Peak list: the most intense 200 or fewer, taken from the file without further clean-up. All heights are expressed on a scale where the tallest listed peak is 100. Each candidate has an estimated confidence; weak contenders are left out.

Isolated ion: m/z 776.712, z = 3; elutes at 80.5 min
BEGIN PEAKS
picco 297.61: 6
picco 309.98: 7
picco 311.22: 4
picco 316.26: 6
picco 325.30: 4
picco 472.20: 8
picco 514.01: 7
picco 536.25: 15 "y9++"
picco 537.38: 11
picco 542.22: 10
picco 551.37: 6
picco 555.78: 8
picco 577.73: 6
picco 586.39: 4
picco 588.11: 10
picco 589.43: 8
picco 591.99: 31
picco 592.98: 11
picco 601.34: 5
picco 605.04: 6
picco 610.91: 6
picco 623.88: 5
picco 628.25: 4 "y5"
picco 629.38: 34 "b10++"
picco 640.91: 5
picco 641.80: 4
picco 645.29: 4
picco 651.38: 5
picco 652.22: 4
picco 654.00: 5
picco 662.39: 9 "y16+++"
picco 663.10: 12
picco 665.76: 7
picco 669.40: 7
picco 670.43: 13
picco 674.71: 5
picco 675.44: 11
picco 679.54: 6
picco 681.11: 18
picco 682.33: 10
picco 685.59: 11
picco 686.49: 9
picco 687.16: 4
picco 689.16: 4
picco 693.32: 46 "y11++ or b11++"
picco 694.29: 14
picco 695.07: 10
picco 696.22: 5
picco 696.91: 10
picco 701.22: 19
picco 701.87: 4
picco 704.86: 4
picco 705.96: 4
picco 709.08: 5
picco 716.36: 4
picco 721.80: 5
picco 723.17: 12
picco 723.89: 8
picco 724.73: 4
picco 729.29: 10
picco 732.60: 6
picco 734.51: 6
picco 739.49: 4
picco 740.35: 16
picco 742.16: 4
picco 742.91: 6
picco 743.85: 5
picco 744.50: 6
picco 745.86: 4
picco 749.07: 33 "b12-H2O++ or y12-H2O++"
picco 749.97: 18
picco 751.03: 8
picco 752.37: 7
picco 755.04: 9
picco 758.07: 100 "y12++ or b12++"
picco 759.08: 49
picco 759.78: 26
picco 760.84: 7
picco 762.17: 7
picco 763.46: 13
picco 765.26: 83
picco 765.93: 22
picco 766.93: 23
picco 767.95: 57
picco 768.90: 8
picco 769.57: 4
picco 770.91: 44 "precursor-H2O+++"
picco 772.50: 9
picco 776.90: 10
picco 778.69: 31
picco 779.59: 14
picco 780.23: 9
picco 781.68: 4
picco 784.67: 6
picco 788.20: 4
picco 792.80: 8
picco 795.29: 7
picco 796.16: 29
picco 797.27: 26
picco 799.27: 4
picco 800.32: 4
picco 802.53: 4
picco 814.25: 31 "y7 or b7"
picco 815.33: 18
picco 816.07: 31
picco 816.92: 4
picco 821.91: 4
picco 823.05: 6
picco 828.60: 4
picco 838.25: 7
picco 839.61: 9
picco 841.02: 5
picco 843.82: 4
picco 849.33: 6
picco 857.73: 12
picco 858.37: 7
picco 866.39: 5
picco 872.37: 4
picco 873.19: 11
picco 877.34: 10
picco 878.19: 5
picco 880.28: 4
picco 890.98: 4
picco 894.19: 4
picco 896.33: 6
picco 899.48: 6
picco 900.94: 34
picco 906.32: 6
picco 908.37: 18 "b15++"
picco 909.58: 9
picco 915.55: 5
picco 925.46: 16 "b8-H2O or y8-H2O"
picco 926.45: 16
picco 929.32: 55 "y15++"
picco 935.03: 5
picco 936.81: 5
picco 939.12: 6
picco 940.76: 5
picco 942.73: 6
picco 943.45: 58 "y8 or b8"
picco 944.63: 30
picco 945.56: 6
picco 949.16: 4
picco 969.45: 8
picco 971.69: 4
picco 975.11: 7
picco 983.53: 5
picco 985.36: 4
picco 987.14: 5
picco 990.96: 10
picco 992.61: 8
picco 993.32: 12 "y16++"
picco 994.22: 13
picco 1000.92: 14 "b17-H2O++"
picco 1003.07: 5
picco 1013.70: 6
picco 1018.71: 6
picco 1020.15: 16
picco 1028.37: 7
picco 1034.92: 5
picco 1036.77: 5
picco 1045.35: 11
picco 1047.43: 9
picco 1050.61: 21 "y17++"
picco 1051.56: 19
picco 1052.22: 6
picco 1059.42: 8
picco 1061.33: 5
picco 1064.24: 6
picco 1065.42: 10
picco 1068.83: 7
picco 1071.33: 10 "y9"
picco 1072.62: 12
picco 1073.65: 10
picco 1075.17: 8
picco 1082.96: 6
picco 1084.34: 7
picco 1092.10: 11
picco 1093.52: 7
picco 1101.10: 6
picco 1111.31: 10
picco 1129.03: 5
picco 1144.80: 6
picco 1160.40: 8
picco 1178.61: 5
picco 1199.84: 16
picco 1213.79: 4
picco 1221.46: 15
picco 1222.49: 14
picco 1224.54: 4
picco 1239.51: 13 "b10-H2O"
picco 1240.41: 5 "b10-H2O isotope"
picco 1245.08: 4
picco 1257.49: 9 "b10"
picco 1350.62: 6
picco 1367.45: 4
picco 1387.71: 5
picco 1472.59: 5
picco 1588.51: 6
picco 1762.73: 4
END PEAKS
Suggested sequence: EVDKNLDEWQKESVNGFYK
Probability correct: 0.99
Alternative assignments: n/a
Cleavages seen: 6 of 18
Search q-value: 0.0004
Source protein: phosphoenolpyruvate--glycerone phosphotransferase (dhaL, A0A4V1GM94)
Residues: 51-69
Neutral mass: 2327.114 Da

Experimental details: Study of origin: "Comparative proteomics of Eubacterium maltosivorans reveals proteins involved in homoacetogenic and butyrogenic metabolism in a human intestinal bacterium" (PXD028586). The sample was prepared from Eubacterium maltosivorans. Conditions of this sample: material: cells; time: late exponential phase. Proteolytic enzyme: trypsin. For these measurements the instrument was LTQ Orbitrap and fragmentation was done by CID. Fragment masses are of low resolution, good to about 0.5 m/z.